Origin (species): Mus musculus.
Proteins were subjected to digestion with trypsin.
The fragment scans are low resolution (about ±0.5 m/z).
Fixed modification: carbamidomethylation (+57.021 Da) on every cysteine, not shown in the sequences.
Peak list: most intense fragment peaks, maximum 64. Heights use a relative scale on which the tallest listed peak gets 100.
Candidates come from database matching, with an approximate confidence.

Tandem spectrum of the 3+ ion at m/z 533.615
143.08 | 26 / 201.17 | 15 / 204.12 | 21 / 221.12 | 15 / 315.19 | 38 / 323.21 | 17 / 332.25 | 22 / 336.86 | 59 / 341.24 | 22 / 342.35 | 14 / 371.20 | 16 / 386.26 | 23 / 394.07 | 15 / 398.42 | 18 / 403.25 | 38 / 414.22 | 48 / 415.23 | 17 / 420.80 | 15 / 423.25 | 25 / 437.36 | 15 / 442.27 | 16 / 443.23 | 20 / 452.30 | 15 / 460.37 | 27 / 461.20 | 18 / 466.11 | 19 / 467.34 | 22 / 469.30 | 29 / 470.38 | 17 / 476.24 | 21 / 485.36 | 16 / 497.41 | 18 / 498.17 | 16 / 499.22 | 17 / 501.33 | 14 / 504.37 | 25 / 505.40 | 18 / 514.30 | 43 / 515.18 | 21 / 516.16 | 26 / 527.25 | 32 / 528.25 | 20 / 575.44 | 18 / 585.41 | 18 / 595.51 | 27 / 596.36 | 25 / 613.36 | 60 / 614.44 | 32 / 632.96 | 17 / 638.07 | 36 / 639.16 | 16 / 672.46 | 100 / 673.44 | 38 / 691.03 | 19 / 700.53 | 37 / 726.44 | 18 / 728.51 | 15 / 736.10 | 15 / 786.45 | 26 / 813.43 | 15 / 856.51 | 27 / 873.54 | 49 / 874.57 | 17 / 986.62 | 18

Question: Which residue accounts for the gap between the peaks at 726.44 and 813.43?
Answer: The gap comes to 86.99. The residue that fits is serine (S), residue mass 87.03.

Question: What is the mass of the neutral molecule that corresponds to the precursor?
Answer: The m/z less the proton mass (1.00728), all multiplied by 3, is 1597.823 Da.

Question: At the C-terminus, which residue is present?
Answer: Residue: lysine (K).

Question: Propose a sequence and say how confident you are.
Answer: KAPGCVLSNPDQKGK - near certain

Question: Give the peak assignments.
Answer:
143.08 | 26 unassigned / 201.17 | 15 unassigned / 204.12 | 21 y2 / 221.12 | 15 unassigned / 315.19 | 38 unassigned / 323.21 | 17 unassigned / 332.25 | 22 y3 / 336.86 | 59 y6(2+) / 341.24 | 22 unassigned / 342.35 | 14 unassigned / 371.20 | 16 unassigned / 386.26 | 23 unassigned / 394.07 | 15 y7(2+) / 398.42 | 18 b8-18(2+) / 403.25 | 38 unassigned / 414.22 | 48 unassigned / 415.23 | 17 unassigned / 420.80 | 15 unassigned / 423.25 | 25 unassigned / 437.36 | 15 y8(2+) / 442.27 | 16 unassigned / 443.23 | 20 unassigned / 452.30 | 15 unassigned / 460.37 | 27 y4 / 461.20 | 18 unassigned / 466.11 | 19 unassigned / 467.34 | 22 unassigned / 469.30 | 29 unassigned / 470.38 | 17 unassigned / 476.24 | 21 unassigned / 485.36 | 16 unassigned / 497.41 | 18 unassigned / 498.17 | 16 unassigned / 499.22 | 17 unassigned / 501.33 | 14 unassigned / 504.37 | 25 unassigned / 505.40 | 18 unassigned / 514.30 | 43 b5 / 515.18 | 21 unassigned / 516.16 | 26 unassigned / 527.25 | 32 unassigned / 528.25 | 20 unassigned / 575.44 | 18 y5 / 585.41 | 18 unassigned / 595.51 | 27 unassigned / 596.36 | 25 unassigned / 613.36 | 60 b6 / 614.44 | 32 b6 iso1 / 632.96 | 17 unassigned / 638.07 | 36 unassigned / 639.16 | 16 unassigned / 672.46 | 100 y6 / 673.44 | 38 y6 iso1 / 691.03 | 19 unassigned / 700.53 | 37 y13(2+) / 726.44 | 18 b7 / 728.51 | 15 unassigned / 736.10 | 15 y14(2+) / 786.45 | 26 y7 / 813.43 | 15 b8 / 856.51 | 27 y8-17 / 873.54 | 49 y8 / 874.57 | 17 y8 iso1 / 986.62 | 18 y9